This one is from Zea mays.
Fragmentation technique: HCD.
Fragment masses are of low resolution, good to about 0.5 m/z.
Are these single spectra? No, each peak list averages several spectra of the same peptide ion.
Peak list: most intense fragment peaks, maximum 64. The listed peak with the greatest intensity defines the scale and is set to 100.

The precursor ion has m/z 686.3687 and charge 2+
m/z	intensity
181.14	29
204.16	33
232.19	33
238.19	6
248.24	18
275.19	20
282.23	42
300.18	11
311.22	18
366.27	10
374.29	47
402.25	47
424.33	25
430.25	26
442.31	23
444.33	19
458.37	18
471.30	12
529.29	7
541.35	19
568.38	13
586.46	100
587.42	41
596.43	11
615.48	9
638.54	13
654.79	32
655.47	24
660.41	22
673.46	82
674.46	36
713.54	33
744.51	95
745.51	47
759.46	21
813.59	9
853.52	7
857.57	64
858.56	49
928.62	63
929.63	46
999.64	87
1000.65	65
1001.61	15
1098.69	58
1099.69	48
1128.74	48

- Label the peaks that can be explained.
  y(2) 204.16; y(4) 374.29; y(6) 586.46; y(7) 673.46; y(8) 744.51; y(9) 857.57; y(10) 928.62; y(11) 999.64; y(12) 1098.69; b(4) 444.33; y(5)-H2O 471.30; y(6)-H2O 568.38; y(7)-H2O 655.47; y(6) iso1 587.42; y(7) iso1 674.46; y(8) iso1 745.51; y(10) iso1 929.63; y(11) iso1 1000.65; y(12) iso1 1099.69

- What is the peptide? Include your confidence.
    IC[+57.0215]VAALASPDAVGK | 99%

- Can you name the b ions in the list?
  b4.